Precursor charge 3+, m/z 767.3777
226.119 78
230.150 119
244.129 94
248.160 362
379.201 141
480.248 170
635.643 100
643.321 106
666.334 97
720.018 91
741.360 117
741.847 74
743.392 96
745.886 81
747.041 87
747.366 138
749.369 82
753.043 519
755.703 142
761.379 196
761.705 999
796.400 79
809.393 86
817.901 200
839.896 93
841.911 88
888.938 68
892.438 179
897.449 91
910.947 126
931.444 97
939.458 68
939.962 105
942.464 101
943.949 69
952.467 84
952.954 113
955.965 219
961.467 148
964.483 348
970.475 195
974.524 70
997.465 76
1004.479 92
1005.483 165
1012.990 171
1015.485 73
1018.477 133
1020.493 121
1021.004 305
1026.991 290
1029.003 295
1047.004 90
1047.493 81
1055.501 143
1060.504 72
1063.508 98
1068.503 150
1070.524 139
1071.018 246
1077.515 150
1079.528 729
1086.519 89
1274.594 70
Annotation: 248.160: y2 +TK, 379.201: y3 +M, 480.248: y4 +T, 666.334: y5 +W, 931.444: y7 +QH, 743.392: y11^2, 964.483: y15^2, 643.321: y15^3, 1029.003: y16^2 +E, 1079.528: y17^2 +T, 720.018: y17^3, 244.129: b2 +(carb)-VT, 749.369: b12^2, 817.901: b13^2 +H, 910.947: b14^2 +W, 961.467: b15^2 +T, 1026.991: b16^2 +M, 1077.515: b17^2 +T, 230.150: y2-18, 1070.524: y8-17, 955.965: y15-17^2, 1020.493: y16-17^2, 1071.018: y17-17^2, 226.119: b2-18, 809.393: b13-17^2, 952.467: b15-18^2, 952.954: b15-17^2, 1018.477: b16-17^2, 1068.503: b17-18^2, 761.379: precursor-18^3, 761.705: precursor-17^3
Sequence: (carb)-VTEGQQERLERQHWTMTK
Assignment confidence: 99%
Chemical formula: C96H154N32O32S
Mass error: -0.6 ppm
Share of listed intensity explained: 61%
Protein match: Transcription intermediary factor 1-beta (TRIM28, Q13263)
Residues: 320-337
Protein's organism: Homo sapiens
Neutral mass: 2299.111 Da
Order taken from the database: G4-E7, R8-R11

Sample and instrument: This one is from Homo sapiens. Recorded for this sample: strain: U2OS; treatment: hydroxyurea; time: 24 h; extract: His10-SUMO-2 conjugate purification (denaturing). Digestion enzyme: trypsin. Fragmentation type: HCD.